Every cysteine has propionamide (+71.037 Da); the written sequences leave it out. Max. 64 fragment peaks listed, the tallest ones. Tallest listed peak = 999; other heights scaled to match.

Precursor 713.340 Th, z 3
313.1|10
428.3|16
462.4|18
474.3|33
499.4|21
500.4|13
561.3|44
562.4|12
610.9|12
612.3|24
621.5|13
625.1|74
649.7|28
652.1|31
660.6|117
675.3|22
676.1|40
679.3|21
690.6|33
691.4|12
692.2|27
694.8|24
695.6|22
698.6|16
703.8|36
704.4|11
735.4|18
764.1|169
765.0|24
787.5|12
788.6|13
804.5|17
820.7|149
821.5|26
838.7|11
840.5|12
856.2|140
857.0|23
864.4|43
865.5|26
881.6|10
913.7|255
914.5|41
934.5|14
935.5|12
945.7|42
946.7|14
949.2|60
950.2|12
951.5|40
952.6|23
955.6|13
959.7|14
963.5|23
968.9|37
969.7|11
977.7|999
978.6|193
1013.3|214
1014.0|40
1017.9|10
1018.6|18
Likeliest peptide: LAGADALIDM[Oxidation]NFQEDKENK (confidence 0.90)
Formula: C90H144N24O34S
Calculated mass: 2136.9997 Da
Intensity explained: 59%
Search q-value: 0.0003
Peak annotations: 499.4 (b6), 612.3 (b7), 649.7 (y10++), 764.1 (y12++), 820.7 (y13++), 856.2 (y14++), 913.7 (y15++), 949.2 (y16++), 977.7 (y17++), 1013.3 (y18++)

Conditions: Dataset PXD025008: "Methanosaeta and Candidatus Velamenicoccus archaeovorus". Sample conditions: run type: fraction series; organism: Methanosaeta and Candidatus Velamenicoccus archaeovorus (enrichment culture); material: cells; medium: methanogenic medium with limonene as carbon source; extract: 10 000 S pellet (10kS cells); fraction: gel slice 10. Proteins were cut into peptides with trypsin. The spectra come from LTQ Orbitrap Velos, and fragmentation was by CID. Expect fragment mass errors of up to 0.5 m/z.